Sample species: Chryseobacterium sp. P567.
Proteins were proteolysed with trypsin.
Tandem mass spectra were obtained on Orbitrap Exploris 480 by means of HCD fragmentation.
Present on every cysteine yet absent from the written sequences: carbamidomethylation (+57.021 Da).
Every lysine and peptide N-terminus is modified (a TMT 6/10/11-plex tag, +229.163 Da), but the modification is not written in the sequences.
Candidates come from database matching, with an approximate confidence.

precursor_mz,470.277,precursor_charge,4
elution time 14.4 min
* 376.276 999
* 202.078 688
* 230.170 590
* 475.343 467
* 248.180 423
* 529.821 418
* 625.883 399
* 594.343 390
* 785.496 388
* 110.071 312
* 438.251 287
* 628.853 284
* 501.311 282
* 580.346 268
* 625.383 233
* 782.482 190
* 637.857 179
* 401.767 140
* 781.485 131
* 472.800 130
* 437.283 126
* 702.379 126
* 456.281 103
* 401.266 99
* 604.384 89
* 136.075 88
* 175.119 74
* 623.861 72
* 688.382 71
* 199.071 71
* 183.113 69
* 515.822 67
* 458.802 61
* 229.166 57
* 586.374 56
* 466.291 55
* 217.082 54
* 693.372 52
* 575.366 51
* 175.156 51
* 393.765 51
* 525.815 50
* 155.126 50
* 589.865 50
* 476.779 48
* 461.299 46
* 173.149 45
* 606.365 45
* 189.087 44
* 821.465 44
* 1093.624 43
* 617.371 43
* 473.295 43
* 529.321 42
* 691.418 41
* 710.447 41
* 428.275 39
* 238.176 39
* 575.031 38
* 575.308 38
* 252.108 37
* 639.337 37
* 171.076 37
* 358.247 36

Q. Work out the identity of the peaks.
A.
376.28	y1
475.34	y2
238.18	y2²⁺
604.38	y3
691.42	y4
358.25	b2²⁺
393.77	b3²⁺
437.28	b4²⁺
472.80	b5²⁺
501.31	b6²⁺
529.82	b7²⁺
594.34	b8²⁺
637.86	b9²⁺
702.38	b10²⁺
586.37	y3-H2O
428.28	b4-H2O²⁺
628.85	b9-H2O²⁺
693.37	b10-H2O²⁺
230.17	tag ion

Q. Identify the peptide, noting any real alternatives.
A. KQASAGGESEVK (prob. 99%)

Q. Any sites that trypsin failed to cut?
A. 1 (after K1).

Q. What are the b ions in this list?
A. b2, b3, b4, b5, b6, b7, b8, b9 and b10.

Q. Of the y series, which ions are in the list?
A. y1, y2, y3 and y4.